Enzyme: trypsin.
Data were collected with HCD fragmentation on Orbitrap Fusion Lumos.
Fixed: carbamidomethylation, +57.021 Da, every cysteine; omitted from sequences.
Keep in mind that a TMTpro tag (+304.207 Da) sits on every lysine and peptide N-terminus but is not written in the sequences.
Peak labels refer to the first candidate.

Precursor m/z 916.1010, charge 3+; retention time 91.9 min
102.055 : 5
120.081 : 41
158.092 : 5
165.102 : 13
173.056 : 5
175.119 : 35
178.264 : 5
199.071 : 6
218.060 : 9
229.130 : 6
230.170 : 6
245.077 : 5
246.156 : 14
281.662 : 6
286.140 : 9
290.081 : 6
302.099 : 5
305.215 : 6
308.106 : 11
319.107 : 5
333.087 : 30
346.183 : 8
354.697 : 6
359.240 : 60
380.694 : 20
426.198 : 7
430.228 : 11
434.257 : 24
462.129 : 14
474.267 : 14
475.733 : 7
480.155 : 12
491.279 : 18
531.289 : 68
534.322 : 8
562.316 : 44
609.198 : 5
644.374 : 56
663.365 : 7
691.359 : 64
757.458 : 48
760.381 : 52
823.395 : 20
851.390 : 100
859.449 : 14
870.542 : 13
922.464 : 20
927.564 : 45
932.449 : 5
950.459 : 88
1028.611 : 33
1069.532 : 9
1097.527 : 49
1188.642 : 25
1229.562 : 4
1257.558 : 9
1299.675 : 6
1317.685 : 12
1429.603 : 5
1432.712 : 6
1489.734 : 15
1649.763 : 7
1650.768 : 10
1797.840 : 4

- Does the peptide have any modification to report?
  Modifications to report: none.

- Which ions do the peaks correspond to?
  {"102.055": "Imm-E", "120.081": "Imm-F", "158.092": "y1-NH3", "173.056": "internal GD", "175.119": "y1", "218.060": "internal CG", "229.130": "y2-NH3", "245.077": "internal DE", "246.156": "y2", "286.140": "internal LGD", "290.081": "internal EC", "302.099": "internal GDE", "305.215": "tag ion", "308.106": "internal FC", "319.107": "internal CTG", "333.087": "internal CGD", "359.240": "y3", "434.257": "b1", "462.129": "internal CGDE", "474.267": "y4", "480.155": "internal FCGD", "491.279": "b2", "531.289": "y5", "534.322": "a3", "562.316": "b3", "644.374": "y6", "663.365": "a4", "691.359": "b4", "757.458": "y7", "823.395": "a5", "851.390": "b5", "870.542": "y8", "922.464": "a6", "927.564": "y9", "932.449": "b6-H2O", "950.459": "b6", "1028.611": "y10", "1069.532": "a7", "1097.527": "b7", "1188.642": "y11", "1229.562": "a8", "1257.558": "b8", "1299.675": "y12-H2O", "1317.685": "y12", "1429.603": "b10", "1432.712": "y13", "1489.734": "y14", "1649.763": "y15", "1650.768": "y15+i"}

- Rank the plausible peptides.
  EGAECVFCGDECTGLLLGDLAR (confidence 99%)

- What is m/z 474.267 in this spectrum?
  You are looking at y4 at m/z 474.267, which corresponds to the last 4 residues (DLAR), charge 1+.

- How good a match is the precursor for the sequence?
  That is an error of +2.9 ppm, since the calculated m/z is 916.0984.

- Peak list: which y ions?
  y1, y2, y3, y4, y5, y6, y7, y8, y9, y10, y11, y12, y13, y14 and y15.